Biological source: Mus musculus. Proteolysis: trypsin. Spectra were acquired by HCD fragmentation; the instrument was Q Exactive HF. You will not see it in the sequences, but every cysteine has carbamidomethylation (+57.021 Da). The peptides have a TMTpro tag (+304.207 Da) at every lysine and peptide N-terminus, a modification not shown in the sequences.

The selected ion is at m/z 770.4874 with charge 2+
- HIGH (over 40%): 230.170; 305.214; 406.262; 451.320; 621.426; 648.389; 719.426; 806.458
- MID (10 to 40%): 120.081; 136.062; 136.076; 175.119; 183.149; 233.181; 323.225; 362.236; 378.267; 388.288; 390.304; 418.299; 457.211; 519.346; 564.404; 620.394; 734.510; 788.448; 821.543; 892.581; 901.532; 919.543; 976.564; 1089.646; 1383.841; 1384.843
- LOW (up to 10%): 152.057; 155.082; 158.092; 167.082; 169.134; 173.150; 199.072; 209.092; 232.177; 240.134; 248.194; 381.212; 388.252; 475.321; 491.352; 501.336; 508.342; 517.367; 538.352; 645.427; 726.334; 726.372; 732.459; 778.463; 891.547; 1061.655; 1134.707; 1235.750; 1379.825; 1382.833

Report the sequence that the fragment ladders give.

The neutral mass calculated from the precursor m/z 770.4874 and charge 2+ is 1538.960 Da.

y series, C-terminal end first, starting from the mass of water plus a proton (19.018):
y1 451.320: +432.302 = K(+304.21)
y2 564.404: +113.084 = L/I
y3 621.426: +57.022 = G
y4 734.510: +113.084 = L/I
y5 821.543: +87.033 = S
y6 892.581: +71.038 = A
y8 1134.707: +242.126 = a gap that fits E + L/I (order open)
Remaining mass between the last y ion and MH+: 405.26 = T with the terminal +304.21

b series from the N-terminal end, starting value H+ (1.007):
b1 406.262: +405.255 = T with the terminal +304.21
b2 519.346: +113.084 = L/I
b3 648.389: +129.043 = E
b4 719.426: +71.037 = A
b5 806.458: +87.032 = S
b6 919.543: +113.085 = L/I
b7 976.564: +57.021 = G
b8 1089.646: +113.082 = L/I
MH+ less water exceeds the last b ion by 432.31, corresponding to K(+304.21)

matched_peptide = TLEASLGLK; calculated_mass = 1538.953 Da. The mass differences alone cannot distinguish L from I.

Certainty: very high
Labelled peaks: y1 451.320, y2 564.404, y3 621.426, y4 734.510, y5 821.543, y6 892.581, y8 1134.707, b1 406.262, b2 519.346, b3 648.389, b4 719.426, b5 806.458, b6 919.543, b7 976.564, b8 1089.646, b2-H2O 501.336, b5-H2O 788.448, b6-H2O 901.532, a1 378.267, a2 491.352, a3 620.394, a5 778.463, a6 891.547, a8 1061.655, whole tag 305.214